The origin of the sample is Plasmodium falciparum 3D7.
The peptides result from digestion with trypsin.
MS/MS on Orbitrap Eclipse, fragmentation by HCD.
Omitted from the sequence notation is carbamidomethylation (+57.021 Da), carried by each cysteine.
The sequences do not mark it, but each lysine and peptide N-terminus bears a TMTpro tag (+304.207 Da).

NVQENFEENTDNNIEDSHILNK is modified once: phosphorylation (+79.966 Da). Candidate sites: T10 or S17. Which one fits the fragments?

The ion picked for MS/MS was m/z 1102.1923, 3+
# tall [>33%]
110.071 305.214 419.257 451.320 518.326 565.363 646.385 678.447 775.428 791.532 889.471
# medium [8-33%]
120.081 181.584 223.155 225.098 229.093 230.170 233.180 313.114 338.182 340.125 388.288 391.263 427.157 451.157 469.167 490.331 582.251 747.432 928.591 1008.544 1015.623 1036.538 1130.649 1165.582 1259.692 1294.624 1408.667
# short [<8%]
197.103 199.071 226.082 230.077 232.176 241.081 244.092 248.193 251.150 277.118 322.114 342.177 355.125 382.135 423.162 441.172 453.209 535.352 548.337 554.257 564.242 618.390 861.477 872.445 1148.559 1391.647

The answer is T10, corresponding to NVQENFEENT(ph)DNNIEDSHILNK. The ion evidence from y(6)+ at 1015.623, y(7)+ at 1130.649 and y(8)+ at 1259.692 matches a modified T10 and not a modification on S17.

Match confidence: 0.99
Annotated peaks: 110.071: immonium H, 120.081: immonium F, 197.103: int SH-CO, 223.155: int HI-CO, 225.098: int SH, 226.082: int EN-H2O, 229.093: int NN, 230.077: int DN, 244.092: int EN, 251.150: int HI, 277.118: int FE, 305.214: intact tag, 322.114: int DSH-H2O, 338.182: int SHI, 340.125: int DSH, 342.177: int NNI, 391.263: a(1)+, 419.257: b(1)+, 451.320: y(1)+, 453.209: int DSHI, 469.167: int EDSH, 490.331: a(2)+, 518.326: b(2)+, 548.337: y(2)-NH3+, 565.363: y(2)+, 618.390: a(3)+, 646.385: b(3)+, 678.447: y(3)+, 747.432: a(4)+, 775.428: b(4)+, 791.532: y(4)+, 861.477: a(5)+, 872.445: b(5)-NH3+, 889.471: b(5)+, 928.591: y(5)+, 1008.544: a(6)+, 1015.623: y(6)+, 1036.538: b(6)+, 1130.649: y(7)+, 1148.559: b(7)-NH3+, 1165.582: b(7)+, 1259.692: y(8)+, 1294.624: b(8)+, 1391.647: b(9)-NH3+, 1408.667: b(9)+